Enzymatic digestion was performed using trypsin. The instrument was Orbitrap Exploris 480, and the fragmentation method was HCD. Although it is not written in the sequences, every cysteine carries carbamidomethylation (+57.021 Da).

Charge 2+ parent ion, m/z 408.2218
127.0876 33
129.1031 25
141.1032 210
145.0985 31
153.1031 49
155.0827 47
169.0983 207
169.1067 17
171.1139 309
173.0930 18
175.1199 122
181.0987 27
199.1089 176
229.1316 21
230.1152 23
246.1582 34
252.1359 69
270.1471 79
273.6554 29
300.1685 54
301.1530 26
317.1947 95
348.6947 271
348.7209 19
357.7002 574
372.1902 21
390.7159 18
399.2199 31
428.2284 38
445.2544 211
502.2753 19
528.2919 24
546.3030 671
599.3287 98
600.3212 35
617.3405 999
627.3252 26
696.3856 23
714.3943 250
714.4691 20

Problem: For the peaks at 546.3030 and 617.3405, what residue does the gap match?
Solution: The gap amounts to 71.0375; the matching residue is alanine (A) at residue mass 71.0371.

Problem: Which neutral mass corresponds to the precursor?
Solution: Taking the proton mass 1.00728 off the m/z and then multiplying by 2 gives 814.429 Da.

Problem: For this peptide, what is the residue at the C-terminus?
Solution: Arginine, symbol R.

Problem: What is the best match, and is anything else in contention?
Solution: TPATQAAR
Posterior probability: 99%

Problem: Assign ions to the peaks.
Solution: [(141.1032, "internal-PA-CO"), (145.0985, "internal-AT-CO"), (155.0827, "internal-AT-H2O"), (169.0983, "internal-PA"), (171.1139, "a2"), (173.0930, "internal-AT"), (175.1199, "y1"), (181.0987, "b2-H2O"), (199.1089, "b2"), (229.1316, "y2-NH3"), (230.1152, "internal-TQ"), (246.1582, "y2"), (252.1359, "b3-H2O"), (270.1471, "b3"), (273.6554, "y5++"), (300.1685, "y3-NH3"), (301.1530, "internal-ATQ"), (317.1947, "y3"), (348.6947, "y7-H2O++"), (357.7002, "y7++"), (372.1902, "internal-ATQA"), (399.2199, "precursor-H2O++"), (428.2284, "y4-NH3"), (445.2544, "y4"), (528.2919, "y5-H2O"), (546.3030, "y5"), (599.3287, "y6-H2O"), (617.3405, "y6"), (696.3856, "y7-H2O"), (714.3943, "y7")]

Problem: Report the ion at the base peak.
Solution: The m/z 617.3405 peak is y6, meaning the last 6 residues (ATQAAR), charge 1+.

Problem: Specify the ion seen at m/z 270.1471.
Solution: The ion at m/z 270.1471 is b3, corresponding to the first 3 residues (TPA), charge 1+.